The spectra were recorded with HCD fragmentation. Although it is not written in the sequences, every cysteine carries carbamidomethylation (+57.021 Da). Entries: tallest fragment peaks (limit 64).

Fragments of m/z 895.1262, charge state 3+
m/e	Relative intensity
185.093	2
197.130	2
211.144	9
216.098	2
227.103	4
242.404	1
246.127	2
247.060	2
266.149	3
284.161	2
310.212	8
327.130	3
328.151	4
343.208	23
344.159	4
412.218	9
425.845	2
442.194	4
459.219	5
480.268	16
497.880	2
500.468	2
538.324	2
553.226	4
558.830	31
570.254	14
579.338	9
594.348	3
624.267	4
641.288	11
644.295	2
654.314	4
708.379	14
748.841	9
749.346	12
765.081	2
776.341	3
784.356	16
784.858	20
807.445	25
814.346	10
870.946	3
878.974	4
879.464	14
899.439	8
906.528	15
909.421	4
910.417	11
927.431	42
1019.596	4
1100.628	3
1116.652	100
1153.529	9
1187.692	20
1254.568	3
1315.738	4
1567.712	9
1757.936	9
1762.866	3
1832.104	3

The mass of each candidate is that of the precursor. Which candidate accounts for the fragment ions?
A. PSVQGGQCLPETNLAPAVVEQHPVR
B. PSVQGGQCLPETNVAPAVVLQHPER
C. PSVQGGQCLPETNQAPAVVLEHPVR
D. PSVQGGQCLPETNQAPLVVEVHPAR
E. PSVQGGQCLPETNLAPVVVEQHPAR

Candidate D. For the b and y ions, the match counts are 10 for A, 10 for B, 16 for C, 22 for D and 12 for E.

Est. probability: 0.99
Fragment matches:
- y10, 1116.652
- b9, 927.431
- y10²⁺, 558.830
- y7, 807.445
- y3, 343.208
- y11, 1187.692
- y4, 480.268
- y8, 906.528
- y6, 708.379
- int PETNQ, 570.254
- b9-NH3, 910.417
- int PETNQA, 641.288
- b8, 814.346
- y5, 579.338
- b11, 1153.529
- b4, 412.218
- b15, 1567.712
- int LP, 211.144
- int PLV, 310.212
- a9, 899.439
- y9, 1019.596
- y16²⁺, 878.974
- b9-H2O, 909.421
- b7, 654.314
- int PE, 227.103
- int PET, 328.151
- int PETN, 442.194
- y12, 1315.738
- int TNQ, 344.159
- y11²⁺, 594.348
- b3-H2O, 266.149
- b12, 1254.568
- b2, 185.093
- int PLVVE, 538.324
- int TN, 216.098
- b3, 284.161